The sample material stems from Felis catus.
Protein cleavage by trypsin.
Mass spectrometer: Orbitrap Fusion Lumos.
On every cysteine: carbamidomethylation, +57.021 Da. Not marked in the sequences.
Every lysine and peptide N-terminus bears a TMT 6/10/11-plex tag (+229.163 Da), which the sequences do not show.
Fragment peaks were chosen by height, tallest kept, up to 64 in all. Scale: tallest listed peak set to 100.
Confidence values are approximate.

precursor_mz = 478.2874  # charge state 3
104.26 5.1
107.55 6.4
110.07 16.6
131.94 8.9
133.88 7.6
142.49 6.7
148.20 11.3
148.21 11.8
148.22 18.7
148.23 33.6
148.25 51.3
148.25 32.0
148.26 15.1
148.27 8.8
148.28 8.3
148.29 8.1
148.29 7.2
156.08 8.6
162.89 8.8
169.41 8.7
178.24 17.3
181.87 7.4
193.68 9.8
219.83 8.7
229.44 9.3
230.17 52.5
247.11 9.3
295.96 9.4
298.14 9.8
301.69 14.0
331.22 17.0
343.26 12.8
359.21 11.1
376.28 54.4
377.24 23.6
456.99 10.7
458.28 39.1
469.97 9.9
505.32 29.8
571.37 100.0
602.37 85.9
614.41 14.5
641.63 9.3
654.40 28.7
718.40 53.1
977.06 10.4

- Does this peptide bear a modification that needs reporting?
  Yes, list oxidation on M4.

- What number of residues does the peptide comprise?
  8 amino acid residues.

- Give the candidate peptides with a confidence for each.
  VELM(ox)LPEK
Probability correct: 0.99
Close rivals: n/a

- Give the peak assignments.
  376.28: y1
505.32: y2
602.37: y3
301.69: y3++
458.28: b2
571.37: b3
718.40: b4
654.40: b4-CH4SO
230.17: cleaved tag

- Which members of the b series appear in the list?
  b2, b3 and b4.

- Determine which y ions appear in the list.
  y1, y2 and y3.

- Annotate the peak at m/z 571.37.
  The peak at m/z 571.37 belongs to b3, i.e. the first 3 residues (VEL), charge 1+.

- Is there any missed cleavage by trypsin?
  The peptide contains none.